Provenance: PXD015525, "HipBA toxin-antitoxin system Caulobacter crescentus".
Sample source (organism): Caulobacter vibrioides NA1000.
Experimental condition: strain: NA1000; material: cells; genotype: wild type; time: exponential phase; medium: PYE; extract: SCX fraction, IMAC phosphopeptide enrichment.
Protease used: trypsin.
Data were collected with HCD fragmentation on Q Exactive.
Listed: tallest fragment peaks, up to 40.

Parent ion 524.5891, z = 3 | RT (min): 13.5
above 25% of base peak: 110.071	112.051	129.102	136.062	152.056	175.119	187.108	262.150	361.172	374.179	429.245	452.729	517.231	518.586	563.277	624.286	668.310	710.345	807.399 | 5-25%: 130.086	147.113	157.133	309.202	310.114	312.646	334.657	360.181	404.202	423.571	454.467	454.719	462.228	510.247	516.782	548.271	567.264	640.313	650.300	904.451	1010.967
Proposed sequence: TGDRHTPPFTAESR (almost certain, 99%)
Formula: C66H102N22O23
Calculated monoisotopic mass: 1570.7488 Da
Explained intensity: 48%
Backbone bonds with an ion: 8 of 13
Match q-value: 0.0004
From protein: DUF1353 domain-containing protein (CCNA_00582, A0A0H3C5T5)
Position in protein: 157-170
Neutral mass: 1570.745 Da
Residues whose order the peaks leave open: T1-H5, A11-E12
Labelled peaks:
452.729 → y8++
807.399 → y7+
563.277 → y5+
175.119 → y1+
262.150 → y2+
710.345 → y6+
668.310 → b6+
110.071 → immonium H
518.586 → precursor-H2O+++
374.179 → b7-H2O++
904.451 → y8+
404.202 → y7++
462.228 → y4+
567.264 → b5+
640.313 → a6+
650.300 → b6-H2O+
334.657 → b6++